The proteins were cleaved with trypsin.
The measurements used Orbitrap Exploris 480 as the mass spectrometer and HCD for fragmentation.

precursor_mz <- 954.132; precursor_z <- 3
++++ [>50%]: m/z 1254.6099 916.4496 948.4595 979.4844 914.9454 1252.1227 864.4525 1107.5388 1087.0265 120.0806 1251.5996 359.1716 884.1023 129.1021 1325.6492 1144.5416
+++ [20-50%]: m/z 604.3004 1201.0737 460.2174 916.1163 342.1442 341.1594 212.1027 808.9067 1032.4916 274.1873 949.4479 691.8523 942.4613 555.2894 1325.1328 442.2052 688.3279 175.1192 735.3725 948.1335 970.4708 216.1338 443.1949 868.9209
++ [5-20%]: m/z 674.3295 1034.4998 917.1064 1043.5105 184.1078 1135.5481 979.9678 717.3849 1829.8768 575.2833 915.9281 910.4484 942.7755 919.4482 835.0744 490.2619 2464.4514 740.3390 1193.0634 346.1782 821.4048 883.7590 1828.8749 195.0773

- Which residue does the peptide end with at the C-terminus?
  Arginine, written R.

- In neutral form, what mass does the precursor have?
  Taking the proton mass 1.00728 off the m/z and then multiplying by 3 gives 2859.374 Da.

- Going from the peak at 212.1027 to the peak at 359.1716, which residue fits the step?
  Subtraction gives 147.0689, which matches the residue mass of phenylalanine (F) (147.0684).

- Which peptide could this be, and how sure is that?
  NPFTLDSKEPDFSKFQDFINSEVR
Conf.: confident, 99%
Alternative assignments: nothing close

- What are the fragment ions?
  imm F 120.0806 | y1 175.1192 | a2 184.1078 | b2-NH3 195.0773 | b2 212.1027 | internal SK 216.1338 | y2 274.1873 | b3-H2O 341.1594 | b3-NH3 342.1442 | b3 359.1716 | b4-H2O 442.2052 | b4-NH3 443.1949 | b4 460.2174 | y4 490.2619 | b5-H2O 555.2894 | internal PDFSK 575.2833 | y5 604.3004 | b6 688.3279 | y11++ 691.8523 | y6 717.3849 | y12++ 735.3725 | y13++ 808.9067 | y7 864.4525 | b15-NH3++ 868.9209 | y22+++ 883.7590 | y15++ 914.9454 | y23+++ 916.1163 | y23+++ 13C 916.4496 | precursor-H2O+++ 948.1335 | precursor-NH3+++ 948.4595 | y16-H2O++ 970.4708 | y8 979.4844 | b9 1032.4916 | y17-H2O++ 1034.4998 | y17++ 1043.5105 | y18++ 1087.0265 | y9 1107.5388 | y19-H2O++ 1135.5481 | y19++ 1144.5416 | y20++ 1201.0737 | y21++ 1251.5996 | y10 1254.6099 | y22++ 1325.1328 | y15 1828.8749 | y15 13C 1829.8768